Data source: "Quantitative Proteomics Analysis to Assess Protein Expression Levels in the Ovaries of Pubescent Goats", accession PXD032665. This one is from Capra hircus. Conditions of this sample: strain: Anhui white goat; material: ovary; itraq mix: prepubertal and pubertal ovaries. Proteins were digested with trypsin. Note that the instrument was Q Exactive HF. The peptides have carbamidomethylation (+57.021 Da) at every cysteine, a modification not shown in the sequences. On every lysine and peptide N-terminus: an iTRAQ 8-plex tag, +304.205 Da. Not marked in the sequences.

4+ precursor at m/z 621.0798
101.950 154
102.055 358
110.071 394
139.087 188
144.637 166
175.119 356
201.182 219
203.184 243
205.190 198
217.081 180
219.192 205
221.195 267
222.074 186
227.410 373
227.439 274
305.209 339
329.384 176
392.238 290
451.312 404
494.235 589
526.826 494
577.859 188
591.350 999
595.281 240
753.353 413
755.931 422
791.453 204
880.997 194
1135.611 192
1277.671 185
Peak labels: 175.12 [y1 +R]; 494.24 [y4 +GFD]; 595.28 [y5 +T]; 753.35 [y7 +AS]; 392.24 [b1 +S]; 526.83 [b4^2 +LDK]; 591.35 [b5^2 +E]; 755.93 [b8^2 +ISE]; 791.45 [b9^2 +A]; 217.08 [internal-SE]; 102.06 [Imm-E]
Suggested sequence: SLDKEISEAFASTGFDR - 99%
Modified residues: only the fixed ones
Monoisotopic mass: 2480.3008 Da
Error: -4.3 ppm
Matched intensity: 50%
Bonds covered: 9 of 16